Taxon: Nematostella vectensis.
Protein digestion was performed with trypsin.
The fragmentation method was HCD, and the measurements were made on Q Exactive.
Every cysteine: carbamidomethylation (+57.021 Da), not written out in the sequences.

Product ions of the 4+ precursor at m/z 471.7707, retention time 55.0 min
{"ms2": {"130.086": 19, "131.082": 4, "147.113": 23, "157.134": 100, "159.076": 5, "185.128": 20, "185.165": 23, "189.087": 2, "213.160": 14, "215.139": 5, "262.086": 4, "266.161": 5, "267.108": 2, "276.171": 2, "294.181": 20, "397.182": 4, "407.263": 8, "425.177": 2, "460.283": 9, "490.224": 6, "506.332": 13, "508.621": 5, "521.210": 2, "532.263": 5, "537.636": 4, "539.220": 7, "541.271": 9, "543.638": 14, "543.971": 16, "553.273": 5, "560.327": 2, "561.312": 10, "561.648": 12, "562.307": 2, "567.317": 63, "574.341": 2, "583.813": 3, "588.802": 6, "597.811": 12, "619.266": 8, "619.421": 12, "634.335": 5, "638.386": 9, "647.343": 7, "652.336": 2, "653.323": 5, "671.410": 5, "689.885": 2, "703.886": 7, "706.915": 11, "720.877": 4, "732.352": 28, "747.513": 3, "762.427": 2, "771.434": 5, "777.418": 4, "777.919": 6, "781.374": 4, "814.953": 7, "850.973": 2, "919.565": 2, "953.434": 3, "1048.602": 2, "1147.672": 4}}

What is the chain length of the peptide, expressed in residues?
Residues: 17.

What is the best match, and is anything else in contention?
1) AIASEHKVEGDKIVLFK, high, 99%

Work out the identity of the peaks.
130.09 [y(1)-NH3] | 131.08 [AS-CO internal] | 147.11 [y(1)] | 157.13 [a(2)] | 159.08 [AS internal] | 185.13 [b(2)] | 185.17 [IV-CO internal] | 213.16 [IV internal] | 266.16 [HK internal] | 267.11 [EH internal] | 276.17 [y(2)-H2O] | 294.18 [y(2)] | 407.26 [y(3)] | 425.18 [ASEH internal] | 460.28 [y(8)^2+] | 506.33 [y(4)] | 543.64 [y(14)^3+] | 543.97 [y(14)^3+ M+1] | 567.32 [y(15)^3+] | 574.34 [y(10)^2+] | 619.42 [y(5)] | 638.39 [y(11)^2+] | 706.92 [y(12)^2+] | 747.51 [y(6)] | 762.43 [y(13)-H2O^2+] | 771.43 [y(13)^2+] | 814.95 [y(14)^2+] | 919.57 [y(8)] | 1048.60 [y(9)] | 1147.67 [y(10)]

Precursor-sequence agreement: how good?
theoretical_mz=471.7702; error=+1.1 ppm.

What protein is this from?
Protein disulfide-isomerase (NEMVEDRAFT_v1g118540, A7SHH5), residues 187 to 203.

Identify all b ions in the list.
b2.

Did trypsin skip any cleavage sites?
2, on the C-terminal side of K7 and K12.